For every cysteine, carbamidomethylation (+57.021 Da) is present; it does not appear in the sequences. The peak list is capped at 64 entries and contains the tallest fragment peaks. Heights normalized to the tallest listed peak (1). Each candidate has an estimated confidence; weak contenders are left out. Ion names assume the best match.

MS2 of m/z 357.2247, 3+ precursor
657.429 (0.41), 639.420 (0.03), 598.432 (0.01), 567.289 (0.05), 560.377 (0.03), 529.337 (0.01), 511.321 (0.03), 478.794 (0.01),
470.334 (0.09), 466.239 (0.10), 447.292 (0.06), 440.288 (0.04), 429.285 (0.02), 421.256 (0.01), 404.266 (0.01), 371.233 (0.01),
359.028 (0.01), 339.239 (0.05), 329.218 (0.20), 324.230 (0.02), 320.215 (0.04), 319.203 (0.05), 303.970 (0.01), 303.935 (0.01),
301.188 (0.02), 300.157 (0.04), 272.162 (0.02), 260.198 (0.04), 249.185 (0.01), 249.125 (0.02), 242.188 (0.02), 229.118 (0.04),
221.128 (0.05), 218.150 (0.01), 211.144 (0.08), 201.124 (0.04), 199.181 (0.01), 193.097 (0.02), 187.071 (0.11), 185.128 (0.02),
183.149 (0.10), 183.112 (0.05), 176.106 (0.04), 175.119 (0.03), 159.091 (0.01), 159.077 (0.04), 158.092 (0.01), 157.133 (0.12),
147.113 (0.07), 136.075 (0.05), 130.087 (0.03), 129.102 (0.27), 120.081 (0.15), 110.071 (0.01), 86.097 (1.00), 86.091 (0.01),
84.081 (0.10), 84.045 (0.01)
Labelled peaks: 84.08 Imm-K-NH3 | 86.10 Imm-L/I | 129.10 y1-H2O | 130.09 y1-NH3 | 147.11 y1 | 157.13 int. AI-CO | 159.08 int. DA-CO | 183.15 int. IP-CO | 185.13 int. AI | 187.07 int. DA | 201.12 a2 | 211.14 int. IP | 218.15 y2 | 229.12 b2 | 242.19 int. IK | 272.16 a3 | 300.16 b3 | 301.19 y3-H2O | 320.22 y6-H2O 2+ | 324.23 int. IPI | 329.22 y6 2+ | 339.24 int. PIK | 429.29 y4-H2O | 440.29 int. PIKT | 447.29 y4 | 478.79 y9 2+ | 511.32 int. PIKTA | 560.38 y5 | 639.42 y6-H2O | 657.43 y6
First choice: LDAIPIKTAK
Assignment confidence: firm
Chemical formula: C49H88N12O14 | Theoretical neutral mass: 1068.6543 Da | Precursor mass error: -1.9 ppm | Bond coverage: 8 of 9 | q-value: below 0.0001 | From protein: Nebulin (Neb, A0A571BF58) | Organism: Mus musculus | Measured neutral mass: 1068.652 Da | Residues whose order the peaks leave open: K7-T8

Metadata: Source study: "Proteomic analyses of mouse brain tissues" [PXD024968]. Origin (species): Mus musculus. Proteins were subjected to digestion with trypsin. Instrument: Q Exactive HF; fragmentation: HCD.